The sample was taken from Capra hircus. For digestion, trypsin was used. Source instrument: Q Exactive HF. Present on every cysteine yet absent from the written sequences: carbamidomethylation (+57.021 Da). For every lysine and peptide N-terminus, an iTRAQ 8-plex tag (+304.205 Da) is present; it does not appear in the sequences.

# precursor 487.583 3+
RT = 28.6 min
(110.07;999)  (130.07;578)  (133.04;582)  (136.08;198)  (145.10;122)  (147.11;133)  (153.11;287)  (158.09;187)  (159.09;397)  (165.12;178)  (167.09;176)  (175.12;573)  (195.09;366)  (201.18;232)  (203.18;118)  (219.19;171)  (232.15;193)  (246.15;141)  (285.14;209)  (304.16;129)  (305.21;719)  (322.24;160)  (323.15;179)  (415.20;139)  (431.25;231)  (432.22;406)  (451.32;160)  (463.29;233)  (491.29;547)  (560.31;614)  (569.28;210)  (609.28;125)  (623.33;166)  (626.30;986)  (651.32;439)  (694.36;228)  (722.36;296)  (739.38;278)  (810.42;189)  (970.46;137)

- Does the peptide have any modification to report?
  Negative.

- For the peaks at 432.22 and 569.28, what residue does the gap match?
  Difference 137.06, in line with histidine (H) (residue mass 137.06).

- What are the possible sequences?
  {"WCAIGHQER": "almost certain, 99%"}

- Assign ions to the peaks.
  110.07 (imm H), 626.30 (y5), 305.21 (tag ion), 133.04 (imm C(cam)), 175.12 (y1), 491.29 (b1), 651.32 (b2), 432.22 (y3), 159.09 (imm W), 195.09 (int. GH), 722.36 (b3), 739.38 (y6), 463.29 (a1), 694.36 (a3), 569.28 (y4), 285.14 (y4 2+), 810.42 (y7), 158.09 (y1-NH3), 323.15 (int. GHQ), 167.09 (int. GH-CO), 623.33 (a2), 415.20 (y3-NH3), 970.46 (y8), 304.16 (y2), 609.28 (y5-NH3)

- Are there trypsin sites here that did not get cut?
  No.